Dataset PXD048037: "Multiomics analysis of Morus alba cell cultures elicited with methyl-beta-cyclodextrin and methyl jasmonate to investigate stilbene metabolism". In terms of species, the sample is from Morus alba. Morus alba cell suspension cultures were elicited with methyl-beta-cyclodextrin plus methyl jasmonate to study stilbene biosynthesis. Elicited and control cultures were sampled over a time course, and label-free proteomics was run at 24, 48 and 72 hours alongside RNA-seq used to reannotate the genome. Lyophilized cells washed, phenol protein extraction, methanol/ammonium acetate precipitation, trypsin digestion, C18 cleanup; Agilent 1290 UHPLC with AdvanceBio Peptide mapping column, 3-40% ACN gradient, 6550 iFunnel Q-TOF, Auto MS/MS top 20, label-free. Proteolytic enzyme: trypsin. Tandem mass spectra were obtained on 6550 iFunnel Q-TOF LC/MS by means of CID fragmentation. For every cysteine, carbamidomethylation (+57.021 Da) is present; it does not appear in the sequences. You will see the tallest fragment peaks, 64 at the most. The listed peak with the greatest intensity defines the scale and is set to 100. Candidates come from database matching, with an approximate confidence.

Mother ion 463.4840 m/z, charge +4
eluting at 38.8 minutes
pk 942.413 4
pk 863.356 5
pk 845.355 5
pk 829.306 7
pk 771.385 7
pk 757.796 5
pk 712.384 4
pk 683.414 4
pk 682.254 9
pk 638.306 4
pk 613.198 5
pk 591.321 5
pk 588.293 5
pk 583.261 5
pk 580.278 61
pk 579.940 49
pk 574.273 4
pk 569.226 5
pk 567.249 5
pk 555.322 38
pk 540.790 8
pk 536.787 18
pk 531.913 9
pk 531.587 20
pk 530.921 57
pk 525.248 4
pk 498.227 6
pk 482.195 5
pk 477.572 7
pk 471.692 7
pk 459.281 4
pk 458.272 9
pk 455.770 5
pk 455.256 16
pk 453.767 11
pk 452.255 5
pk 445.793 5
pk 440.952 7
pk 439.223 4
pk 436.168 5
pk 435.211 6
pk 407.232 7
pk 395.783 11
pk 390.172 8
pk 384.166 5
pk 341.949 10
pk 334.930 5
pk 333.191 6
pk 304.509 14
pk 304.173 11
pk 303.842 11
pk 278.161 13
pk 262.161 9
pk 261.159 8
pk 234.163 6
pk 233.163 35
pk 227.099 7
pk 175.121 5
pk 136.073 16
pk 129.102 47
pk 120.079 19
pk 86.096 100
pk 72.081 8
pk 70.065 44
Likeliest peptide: LFCDKDYPEKPPSVR, 0.99
Matched intensity: 63%
Identified fragments:
pk 942.413 4 b7
pk 863.356 5 ?
pk 845.355 5 ?
pk 829.306 7 ?
pk 771.385 7 ?
pk 757.796 5 ?
pk 712.384 4 ?
pk 683.414 4 y6
pk 682.254 9 ?
pk 638.306 4 ?
pk 613.198 5 ?
pk 591.321 5 ?
pk 588.293 5 ?
pk 583.261 5 ?
pk 580.278 61 y14³⁺ 13C
pk 579.940 49 y14³⁺
pk 574.273 4 ?
pk 569.226 5 ?
pk 567.249 5 ?
pk 555.322 38 y5
pk 540.790 8 ?
pk 536.787 18 y9²⁺
pk 531.913 9 ?
pk 531.587 20 ?
pk 530.921 57 y13³⁺
pk 525.248 4 ?
pk 498.227 6 ?
pk 482.195 5 ?
pk 477.572 7 y12³⁺
pk 471.692 7 ?
pk 459.281 4 ?
pk 458.272 9 y4
pk 455.770 5 ?
pk 455.256 16 y8²⁺
pk 453.767 11 ?
pk 452.255 5 ?
pk 445.793 5 ?
pk 440.952 7 ?
pk 439.223 4 ?
pk 436.168 5 ?
pk 435.211 6 y14⁴⁺
pk 407.232 7 ?
pk 395.783 11 ?
pk 390.172 8 b6²⁺
pk 384.166 5 ?
pk 341.949 10 ?
pk 334.930 5 ?
pk 333.191 6 ?
pk 304.509 14 ?
pk 304.173 11 ?
pk 303.842 11 y8³⁺
pk 278.161 13 y5²⁺
pk 262.161 9 ?
pk 261.159 8 b2
pk 234.163 6 ?
pk 233.163 35 a2
pk 227.099 7 internal PE
pk 175.121 5 y1
pk 136.073 16 immonium Y
pk 129.102 47 ?
pk 120.079 19 immonium F
pk 86.096 100 immonium L/I
pk 72.081 8 immonium V
pk 70.065 44 immonium P